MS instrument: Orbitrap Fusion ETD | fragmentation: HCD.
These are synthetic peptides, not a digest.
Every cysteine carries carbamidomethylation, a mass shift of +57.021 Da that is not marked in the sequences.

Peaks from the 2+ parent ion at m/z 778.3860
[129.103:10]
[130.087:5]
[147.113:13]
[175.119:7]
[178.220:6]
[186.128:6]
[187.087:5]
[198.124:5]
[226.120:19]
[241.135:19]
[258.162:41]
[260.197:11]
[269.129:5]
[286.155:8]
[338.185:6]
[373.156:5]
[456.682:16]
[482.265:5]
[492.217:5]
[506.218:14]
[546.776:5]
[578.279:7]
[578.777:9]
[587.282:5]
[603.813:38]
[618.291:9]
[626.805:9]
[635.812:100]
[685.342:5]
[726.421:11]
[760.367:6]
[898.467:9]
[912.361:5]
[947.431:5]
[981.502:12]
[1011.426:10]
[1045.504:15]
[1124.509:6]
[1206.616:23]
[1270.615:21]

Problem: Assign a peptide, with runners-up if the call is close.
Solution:
* WVPQM[Oxidation]GDHTEVLK: near certain, 99%

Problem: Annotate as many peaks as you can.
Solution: 129.10: y1-H2O, 130.09: y1-NH3, 147.11: y1, 198.12: internal-PQ-CO, 226.12: internal-PQ, 258.16: a2, 260.20: y2, 286.16: b2, 373.16: internal-PQM[Oxidation], 578.28: y10-H2O²⁺, 578.78: y10-NH3²⁺, 587.28: y10²⁺, 603.81: y11-CH4SO²⁺, 626.81: y11-H2O²⁺, 635.81: y11²⁺, 685.34: y12²⁺, 726.42: y6, 898.47: y8, 981.50: y9-CH4SO, 1045.50: y9, 1206.62: y11-CH4SO, 1270.62: y11

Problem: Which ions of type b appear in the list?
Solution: b2.

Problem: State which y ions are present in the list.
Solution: y1, y2, y6, y8, y9, y10, y11 and y12.